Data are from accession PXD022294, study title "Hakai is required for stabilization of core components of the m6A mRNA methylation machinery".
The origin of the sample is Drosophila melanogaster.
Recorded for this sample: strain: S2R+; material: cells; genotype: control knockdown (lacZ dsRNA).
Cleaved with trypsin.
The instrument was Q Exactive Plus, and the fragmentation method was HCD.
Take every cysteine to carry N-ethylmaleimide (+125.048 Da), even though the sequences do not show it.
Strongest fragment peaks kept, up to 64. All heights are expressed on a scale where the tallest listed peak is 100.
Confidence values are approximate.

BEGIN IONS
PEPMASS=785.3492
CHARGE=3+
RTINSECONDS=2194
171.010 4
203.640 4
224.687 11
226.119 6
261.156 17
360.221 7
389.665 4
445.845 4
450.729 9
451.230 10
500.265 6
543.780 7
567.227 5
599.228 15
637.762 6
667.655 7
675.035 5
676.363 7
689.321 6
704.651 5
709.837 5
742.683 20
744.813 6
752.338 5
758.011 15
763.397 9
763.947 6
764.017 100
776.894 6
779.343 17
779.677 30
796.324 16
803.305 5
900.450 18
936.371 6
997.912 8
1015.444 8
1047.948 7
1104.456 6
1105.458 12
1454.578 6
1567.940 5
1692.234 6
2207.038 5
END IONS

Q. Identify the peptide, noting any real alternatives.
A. SSDRM[+15.9949]VEDNM[+15.9949]ASVHSTSQVNK
Match confidence: near certain

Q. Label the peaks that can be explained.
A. 261.156 y2, 360.221 y3, 450.729 y8++, 500.265 y9++, 543.780 y10++, 599.228 b10++, 676.363 y6, 709.837 y13++, 763.397 y7, 764.017 precursor-CH4SO+++, 779.343 precursor-H2O+++, 779.677 precursor-NH3+++, 796.324 b14++, 900.450 y8, 936.371 b8, 997.912 b18++, 1104.456 b20++, 1454.578 b13